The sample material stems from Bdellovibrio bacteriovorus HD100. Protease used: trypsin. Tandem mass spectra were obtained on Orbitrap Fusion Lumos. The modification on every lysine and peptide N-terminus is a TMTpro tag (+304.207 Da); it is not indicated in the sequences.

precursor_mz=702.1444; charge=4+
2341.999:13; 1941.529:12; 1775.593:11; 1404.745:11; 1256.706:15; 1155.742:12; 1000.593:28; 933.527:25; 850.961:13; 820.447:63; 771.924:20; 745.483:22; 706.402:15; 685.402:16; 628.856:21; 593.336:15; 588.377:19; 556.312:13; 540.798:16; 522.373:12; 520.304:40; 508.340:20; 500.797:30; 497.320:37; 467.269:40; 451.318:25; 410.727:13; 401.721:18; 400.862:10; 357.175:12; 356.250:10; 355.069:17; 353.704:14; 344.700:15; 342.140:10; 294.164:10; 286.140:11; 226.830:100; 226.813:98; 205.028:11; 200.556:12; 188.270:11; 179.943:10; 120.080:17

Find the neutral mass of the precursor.
Neutral mass: 2804.548 Da; formula: (m/z − 1.00728) × 4.

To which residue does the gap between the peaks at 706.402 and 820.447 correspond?
The residue matching the gap of 114.045 is asparagine (N), residue mass 114.043.

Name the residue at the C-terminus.
It is lysine (K).

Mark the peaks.
451.318 y1 +K; 588.377 y2 +H; 1000.593 y6; 500.797 y6++; 593.336 y8++ +GQ; 1256.706 y9 +A; 628.856 y9++; 685.402 y10++ +I; 520.304 b2 +TN; 706.402 b4 +VS; 820.447 b5 +N; 933.527 b6 +I; 556.312 y7-NH3++; 286.140 internal IGD; 357.175 internal AIGD; 120.080 F immonium

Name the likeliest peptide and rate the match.
TNVSNIFAIGDIAGQPMLAHK
Chance of being right: 99%

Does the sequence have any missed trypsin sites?
No.

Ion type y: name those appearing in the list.
y1, y2, y6, y8, y9 and y10.

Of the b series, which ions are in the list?
b2, b4, b5 and b6.

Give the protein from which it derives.
Dihydrolipoyl dehydrogenase (pdhD, Q6MPR7), residues 302 to 322.